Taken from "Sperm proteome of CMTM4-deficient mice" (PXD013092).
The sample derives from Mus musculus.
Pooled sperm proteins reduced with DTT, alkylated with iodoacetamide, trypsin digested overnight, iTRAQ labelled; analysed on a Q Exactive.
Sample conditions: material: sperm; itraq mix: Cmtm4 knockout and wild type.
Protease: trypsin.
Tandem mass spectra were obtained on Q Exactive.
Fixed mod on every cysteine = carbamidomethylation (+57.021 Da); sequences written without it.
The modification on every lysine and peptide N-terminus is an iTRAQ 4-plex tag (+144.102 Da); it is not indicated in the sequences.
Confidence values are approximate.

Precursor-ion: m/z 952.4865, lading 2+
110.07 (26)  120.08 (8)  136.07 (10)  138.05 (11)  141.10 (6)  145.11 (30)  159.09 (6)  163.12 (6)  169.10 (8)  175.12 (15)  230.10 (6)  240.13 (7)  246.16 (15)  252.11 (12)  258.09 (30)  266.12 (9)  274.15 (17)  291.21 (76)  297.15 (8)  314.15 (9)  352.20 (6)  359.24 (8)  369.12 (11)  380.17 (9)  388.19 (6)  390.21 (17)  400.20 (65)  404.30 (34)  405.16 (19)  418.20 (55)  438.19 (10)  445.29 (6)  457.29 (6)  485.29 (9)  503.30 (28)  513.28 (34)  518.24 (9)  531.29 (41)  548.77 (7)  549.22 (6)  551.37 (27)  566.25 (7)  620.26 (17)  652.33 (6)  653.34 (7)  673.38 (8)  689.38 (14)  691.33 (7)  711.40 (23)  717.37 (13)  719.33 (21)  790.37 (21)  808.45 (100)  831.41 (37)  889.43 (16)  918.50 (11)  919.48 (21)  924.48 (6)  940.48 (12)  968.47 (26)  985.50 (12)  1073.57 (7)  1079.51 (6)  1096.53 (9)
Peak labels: y1 +K (291.21) | y2 +L (404.30) | y3 +F (551.37) | y4 +C (711.40) | y5 +P (808.45) | y7 +HQ (1073.57) | b1 +E (274.15) | b3 +GS (418.20) | b4 +I (531.29) | b5 +W (717.37) | b6 +N (831.41) | b7 +H (968.47) | b8 +Q (1096.53) | b8++ (548.77) | y6-NH3 (919.48) | b3-H2O (400.20) | b4-H2O (513.28) | a1 (246.16) | a3 (390.21) | a4 (503.30) | a5 (689.38) | a7 (940.48) | PC-CO internal (230.10) | NH internal (252.11) | PC internal (258.09) | HQ internal (266.12) | NHQ internal (380.17) | PCF internal (405.16) | WNH internal (438.19) | PCFL internal (518.24) | WNHQ internal (566.25) | imm. H (110.07) | imm. F (120.08) | imm. W (159.09) | cleaved tag (145.11)
Best hit: EGSIWNHQPCFLK 99%
Mods: only the fixed ones
Precursor mass error: -3.7 ppm
Matched intensity: 76%
Bond coverage: 11 of 12
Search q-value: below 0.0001
Protein match: Vesicular integral-membrane protein VIP36 (Lman2, Q9DBH5)
Species: Mus musculus
Measured neutral mass: 1902.958 Da
Residues whose order the peaks leave open: G2-S3